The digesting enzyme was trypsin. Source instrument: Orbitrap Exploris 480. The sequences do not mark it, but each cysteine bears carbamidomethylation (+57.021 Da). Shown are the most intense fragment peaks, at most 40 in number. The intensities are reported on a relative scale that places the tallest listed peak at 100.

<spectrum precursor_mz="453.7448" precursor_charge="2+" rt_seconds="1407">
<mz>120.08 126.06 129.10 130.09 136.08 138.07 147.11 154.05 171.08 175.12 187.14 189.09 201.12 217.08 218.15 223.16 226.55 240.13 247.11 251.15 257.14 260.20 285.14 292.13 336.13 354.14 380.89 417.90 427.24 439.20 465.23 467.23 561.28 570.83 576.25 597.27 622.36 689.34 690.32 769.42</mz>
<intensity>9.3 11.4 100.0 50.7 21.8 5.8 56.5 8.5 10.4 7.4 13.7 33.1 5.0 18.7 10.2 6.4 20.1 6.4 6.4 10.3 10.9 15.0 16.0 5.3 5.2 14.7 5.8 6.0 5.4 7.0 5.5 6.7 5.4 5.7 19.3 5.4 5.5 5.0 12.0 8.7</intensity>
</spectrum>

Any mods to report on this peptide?
The answer is no.

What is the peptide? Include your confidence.
HFYQIAK
Confidence: almost certain

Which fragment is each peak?
147.11 y1; 218.15 y2; 622.36 y5; 769.42 y6; 285.14 b2; 576.25 b4; 689.34 b5; 129.10 y1-H2O; 130.09 y1-NH3; 201.12 y2-NH3; 257.14 a2; 439.20 int(FYQ); 120.08 immonium F; 136.08 immonium Y

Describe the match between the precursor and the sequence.
Against the calculated m/z of 453.7452, the error is -1.0 ppm.

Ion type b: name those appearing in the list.
b2, b4 and b5.

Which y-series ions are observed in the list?
y1, y2, y5 and y6.